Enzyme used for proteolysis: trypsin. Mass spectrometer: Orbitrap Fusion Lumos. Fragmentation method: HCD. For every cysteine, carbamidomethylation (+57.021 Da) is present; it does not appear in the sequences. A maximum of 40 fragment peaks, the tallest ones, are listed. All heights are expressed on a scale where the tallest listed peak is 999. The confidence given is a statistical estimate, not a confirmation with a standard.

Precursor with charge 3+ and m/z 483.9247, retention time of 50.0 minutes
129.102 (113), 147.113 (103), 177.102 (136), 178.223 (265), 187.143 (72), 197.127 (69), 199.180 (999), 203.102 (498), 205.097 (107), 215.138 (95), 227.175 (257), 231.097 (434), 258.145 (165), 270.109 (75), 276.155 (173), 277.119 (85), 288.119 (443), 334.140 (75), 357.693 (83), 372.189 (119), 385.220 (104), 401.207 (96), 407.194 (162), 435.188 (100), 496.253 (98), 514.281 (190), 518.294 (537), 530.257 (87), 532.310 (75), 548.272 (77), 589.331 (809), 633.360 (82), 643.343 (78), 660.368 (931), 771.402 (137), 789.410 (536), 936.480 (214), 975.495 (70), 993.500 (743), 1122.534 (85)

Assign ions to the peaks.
[(147.113, "y1"), (276.155, "y2"), (518.294, "y3"), (589.331, "y4"), (660.368, "y5"), (789.410, "y6"), (936.480, "y7"), (993.500, "y8"), (1122.534, "y9"), (227.175, "b2"), (514.281, "b5"), (129.102, "y1-H2O"), (258.145, "y2-H2O"), (771.402, "y6-H2O"), (975.495, "y8-H2O"), (643.343, "b6-H2O"), (199.180, "a2"), (177.102, "internal GF-CO"), (187.143, "internal IT-CO"), (197.127, "internal IT-H2O"), (203.102, "internal TE-CO"), (205.097, "internal GF"), (215.138, "internal IT"), (231.097, "internal TE"), (270.109, "internal TEG-H2O"), (277.119, "internal FE"), (288.119, "internal TEG"), (334.140, "internal EGF"), (372.189, "internal K[GG]E"), (385.220, "internal AAK[GG]"), (435.188, "internal TEGF")]

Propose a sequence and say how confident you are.
1. IITEGFEAAK[GG]EK | high, 99%

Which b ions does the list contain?
b2 and b5.

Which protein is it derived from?
T-complex protein 1 subunit zeta (CCT6A, P40227), residues 118 to 129.

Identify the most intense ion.
The annotation at m/z 199.180 is a2, which stands for the first 2 residues (II), charge 1+, minus CO.

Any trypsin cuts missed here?
None present.